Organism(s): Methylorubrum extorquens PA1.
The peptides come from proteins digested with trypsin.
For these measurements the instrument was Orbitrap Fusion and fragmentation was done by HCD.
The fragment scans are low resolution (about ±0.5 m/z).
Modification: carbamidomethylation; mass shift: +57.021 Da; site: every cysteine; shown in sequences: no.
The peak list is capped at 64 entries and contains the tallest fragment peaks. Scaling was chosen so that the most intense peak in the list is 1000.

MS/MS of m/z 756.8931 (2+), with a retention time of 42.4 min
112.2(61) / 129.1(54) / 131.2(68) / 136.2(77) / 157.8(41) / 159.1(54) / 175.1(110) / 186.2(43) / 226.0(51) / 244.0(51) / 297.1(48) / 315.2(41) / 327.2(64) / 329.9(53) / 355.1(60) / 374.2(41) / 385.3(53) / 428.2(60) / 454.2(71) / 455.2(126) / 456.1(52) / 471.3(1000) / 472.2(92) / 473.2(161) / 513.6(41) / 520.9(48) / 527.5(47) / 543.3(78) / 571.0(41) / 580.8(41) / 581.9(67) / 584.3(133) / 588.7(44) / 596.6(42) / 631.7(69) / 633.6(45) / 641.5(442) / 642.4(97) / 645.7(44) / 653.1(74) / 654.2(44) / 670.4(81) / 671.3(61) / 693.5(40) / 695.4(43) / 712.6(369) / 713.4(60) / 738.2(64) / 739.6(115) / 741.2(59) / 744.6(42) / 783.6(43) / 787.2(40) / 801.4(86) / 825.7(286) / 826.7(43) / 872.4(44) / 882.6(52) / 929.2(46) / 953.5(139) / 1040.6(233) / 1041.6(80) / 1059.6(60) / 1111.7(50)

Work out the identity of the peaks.
* 175.1 = y1
* 471.3 = y4
* 584.3 = y5
* 641.5 = y6
* 712.6 = y7
* 825.7 = y8
* 953.5 = y9
* 1040.6 = y10
* 520.9 = y10++
* 159.1 = b2
* 473.2 = b5
* 801.4 = b8
* 872.4 = b9
* 454.2 = y4-NH3
* 695.4 = y7-NH3
* 385.3 = b4-NH3
* 455.2 = b5-H2O
* 543.3 = b6-NH3
* 670.4 = b7-H2O
* 131.2 = a2
* 472.2 = y4 iso1
* 642.4 = y6 iso1
* 826.7 = y8 iso1
* 1041.6 = y10 iso1

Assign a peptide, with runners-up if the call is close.
#1 SAENASQLAGLPAQR | 99%

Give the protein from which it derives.
Uncharacterized protein (TK0001_0667, A0A2N9AIT7), residues 190 to 204; number of other genes with the same peptide: 2.

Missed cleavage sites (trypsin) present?
It has none.

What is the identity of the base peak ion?
The peak at m/z 471.3 is assigned to y4, which represents the last 4 residues (PAQR), charge 1+.

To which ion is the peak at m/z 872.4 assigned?
m/z 872.4, ion b9, the first 9 residues (SAENASQLA), charge 1+.